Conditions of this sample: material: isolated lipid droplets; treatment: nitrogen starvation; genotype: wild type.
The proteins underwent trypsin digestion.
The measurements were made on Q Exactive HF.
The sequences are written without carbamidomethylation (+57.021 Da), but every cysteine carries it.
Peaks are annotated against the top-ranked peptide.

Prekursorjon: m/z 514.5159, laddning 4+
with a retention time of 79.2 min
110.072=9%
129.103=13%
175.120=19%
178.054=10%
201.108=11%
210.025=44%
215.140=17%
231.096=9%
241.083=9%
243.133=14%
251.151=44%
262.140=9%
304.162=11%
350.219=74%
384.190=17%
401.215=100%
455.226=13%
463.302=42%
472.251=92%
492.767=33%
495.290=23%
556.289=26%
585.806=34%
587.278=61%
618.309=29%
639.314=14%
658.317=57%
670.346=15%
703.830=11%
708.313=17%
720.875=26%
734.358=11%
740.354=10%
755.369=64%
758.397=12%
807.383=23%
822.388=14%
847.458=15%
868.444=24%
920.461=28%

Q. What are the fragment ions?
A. y1 +R (175.120), y2 +E (304.162), y3 +P (401.215), y3^2 (201.108), y4 +A (472.251), y5 +D (587.278), y6 +A (658.317), b2 +LH (251.151), b3 +V (350.219), b4 +L (463.302), b8 (847.458), b9^2 +H (492.767), b10^2 +W (585.806), y3-NH3 (384.190), y4-NH3 (455.226), y11-H2O^2 (639.314), int. PEASHW (708.313), imm(H) (110.072)

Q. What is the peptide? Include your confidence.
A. LHVLPEASHWVQADAPER
Match probability: 0.99
Runners-up: none